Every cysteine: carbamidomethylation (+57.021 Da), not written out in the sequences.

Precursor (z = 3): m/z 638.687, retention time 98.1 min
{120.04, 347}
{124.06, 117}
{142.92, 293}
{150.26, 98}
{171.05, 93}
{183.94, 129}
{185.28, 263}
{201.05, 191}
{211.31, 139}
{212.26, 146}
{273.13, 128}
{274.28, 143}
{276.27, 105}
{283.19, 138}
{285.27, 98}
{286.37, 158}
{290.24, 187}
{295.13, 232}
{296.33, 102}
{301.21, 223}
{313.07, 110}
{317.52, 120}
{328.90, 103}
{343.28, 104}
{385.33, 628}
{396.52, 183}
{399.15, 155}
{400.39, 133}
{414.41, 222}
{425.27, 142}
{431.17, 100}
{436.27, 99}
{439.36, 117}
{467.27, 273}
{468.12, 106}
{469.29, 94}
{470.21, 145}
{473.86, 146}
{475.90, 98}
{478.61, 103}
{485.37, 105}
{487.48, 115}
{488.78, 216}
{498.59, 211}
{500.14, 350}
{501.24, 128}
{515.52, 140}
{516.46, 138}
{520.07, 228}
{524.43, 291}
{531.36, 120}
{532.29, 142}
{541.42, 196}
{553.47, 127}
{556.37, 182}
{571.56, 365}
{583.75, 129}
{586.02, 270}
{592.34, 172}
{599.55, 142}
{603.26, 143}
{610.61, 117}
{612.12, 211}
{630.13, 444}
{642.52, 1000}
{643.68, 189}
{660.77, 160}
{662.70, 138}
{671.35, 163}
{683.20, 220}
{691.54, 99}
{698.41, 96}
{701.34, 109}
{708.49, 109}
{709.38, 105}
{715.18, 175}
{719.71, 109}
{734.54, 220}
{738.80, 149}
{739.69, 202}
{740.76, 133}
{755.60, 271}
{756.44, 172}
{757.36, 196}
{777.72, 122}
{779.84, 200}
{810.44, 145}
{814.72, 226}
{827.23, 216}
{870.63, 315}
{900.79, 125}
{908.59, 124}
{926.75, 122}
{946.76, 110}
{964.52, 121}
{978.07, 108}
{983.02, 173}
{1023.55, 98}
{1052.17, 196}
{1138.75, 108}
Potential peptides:
1) AGTAIAGIAFAGSALAADLPR (strong)
Modified residues: none
Elemental formula: C85H140N24O26
Backbone bonds with an ion: 10 of 20
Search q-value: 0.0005
From protein: Porin family protein (KEC54_16105, A0A1P8QT12)
Organism: Methylorubrum extorquens
Neutral mass: 1913.039 Da
Order taken from the database: A1-A4, G7-I8, A9-A14, L19-P20
Fragment assignments: [(642.52, "y(6)"), (385.33, "y(3)"), (630.13, "y(13)²⁺"), (571.56, "y(5)"), (500.14, "y(4)"), (120.04, "imm. F"), (870.63, "b(20)²⁺"), (524.43, "b(7)-H2O"), (755.60, "y(7)"), (301.21, "b(4)"), (414.41, "b(5)"), (643.68, "y(6) M+1"), (756.44, "y(7) M+1"), (212.26, "b(3)-H2O"), (501.24, "y(4) M+1"), (485.37, "b(6)")]

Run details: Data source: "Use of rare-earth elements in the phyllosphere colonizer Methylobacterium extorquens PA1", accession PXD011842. This sample is of Methylorubrum extorquens PA1 origin. The sample: strain: PA1; material: bacterial cells. Protein cleavage by trypsin. Recorded with HCD fragmentation (instrument: Orbitrap Fusion). Fragment m/z values are accurate only to about 0.5.